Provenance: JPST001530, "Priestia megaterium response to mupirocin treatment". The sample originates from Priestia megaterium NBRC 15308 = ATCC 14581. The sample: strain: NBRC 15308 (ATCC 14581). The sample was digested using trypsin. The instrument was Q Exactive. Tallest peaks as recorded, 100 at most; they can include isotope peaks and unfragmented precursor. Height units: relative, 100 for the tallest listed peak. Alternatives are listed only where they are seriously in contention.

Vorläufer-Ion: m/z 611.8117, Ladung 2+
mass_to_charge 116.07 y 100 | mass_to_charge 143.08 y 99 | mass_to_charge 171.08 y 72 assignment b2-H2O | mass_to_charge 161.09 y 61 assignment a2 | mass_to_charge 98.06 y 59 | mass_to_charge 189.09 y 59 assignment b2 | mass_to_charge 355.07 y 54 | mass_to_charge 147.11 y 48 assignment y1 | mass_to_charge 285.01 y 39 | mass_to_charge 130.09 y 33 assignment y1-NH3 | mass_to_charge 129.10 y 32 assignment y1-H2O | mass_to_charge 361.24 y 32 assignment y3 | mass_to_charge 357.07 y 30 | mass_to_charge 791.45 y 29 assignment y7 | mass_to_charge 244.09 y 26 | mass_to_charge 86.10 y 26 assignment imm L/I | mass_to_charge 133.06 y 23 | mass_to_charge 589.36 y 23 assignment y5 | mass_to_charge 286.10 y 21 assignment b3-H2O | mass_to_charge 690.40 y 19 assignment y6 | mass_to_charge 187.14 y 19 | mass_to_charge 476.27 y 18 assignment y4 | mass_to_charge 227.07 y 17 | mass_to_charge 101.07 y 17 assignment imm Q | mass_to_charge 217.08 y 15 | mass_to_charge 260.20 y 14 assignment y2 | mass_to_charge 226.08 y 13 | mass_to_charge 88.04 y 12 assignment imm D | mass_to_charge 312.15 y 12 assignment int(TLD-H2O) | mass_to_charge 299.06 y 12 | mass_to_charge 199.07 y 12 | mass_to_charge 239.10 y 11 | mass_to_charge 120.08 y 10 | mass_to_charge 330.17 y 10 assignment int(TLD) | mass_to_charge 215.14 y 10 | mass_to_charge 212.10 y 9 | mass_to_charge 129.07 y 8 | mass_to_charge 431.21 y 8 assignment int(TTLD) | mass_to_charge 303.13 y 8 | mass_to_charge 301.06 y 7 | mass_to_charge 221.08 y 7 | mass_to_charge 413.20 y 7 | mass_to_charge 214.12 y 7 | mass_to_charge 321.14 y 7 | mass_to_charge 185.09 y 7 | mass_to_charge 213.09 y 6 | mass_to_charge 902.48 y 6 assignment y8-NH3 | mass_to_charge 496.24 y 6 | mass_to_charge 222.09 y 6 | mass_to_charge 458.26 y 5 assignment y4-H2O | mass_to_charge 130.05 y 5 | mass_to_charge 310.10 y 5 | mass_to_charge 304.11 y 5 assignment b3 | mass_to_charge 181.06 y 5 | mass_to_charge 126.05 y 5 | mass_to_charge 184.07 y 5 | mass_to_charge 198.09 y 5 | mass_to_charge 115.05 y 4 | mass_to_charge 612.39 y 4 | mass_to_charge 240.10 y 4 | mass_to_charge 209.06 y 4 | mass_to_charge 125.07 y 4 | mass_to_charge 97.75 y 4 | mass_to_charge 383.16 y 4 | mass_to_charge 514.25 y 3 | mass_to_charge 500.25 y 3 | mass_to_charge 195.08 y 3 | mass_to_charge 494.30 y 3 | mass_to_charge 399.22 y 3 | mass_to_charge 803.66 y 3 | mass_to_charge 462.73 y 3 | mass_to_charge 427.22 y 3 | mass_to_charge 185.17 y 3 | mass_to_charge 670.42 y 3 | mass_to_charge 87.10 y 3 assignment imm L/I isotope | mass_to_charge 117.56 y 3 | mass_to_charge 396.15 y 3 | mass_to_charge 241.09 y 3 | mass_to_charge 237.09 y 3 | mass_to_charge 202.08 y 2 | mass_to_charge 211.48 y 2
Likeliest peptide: STDQTTLDTIK - 99%
Mods: none
Molecular formula: C50H87N13O22
Theoretical neutral mass: 1221.6089 Da
Precursor error: -0.0 ppm
Intensity explained: 43%
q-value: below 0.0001
Protein match: Peptidase M20/M25/M40 family protein (BG04_1821, A0A0B6AHN0)
Location: 344-354
Species: Priestia megaterium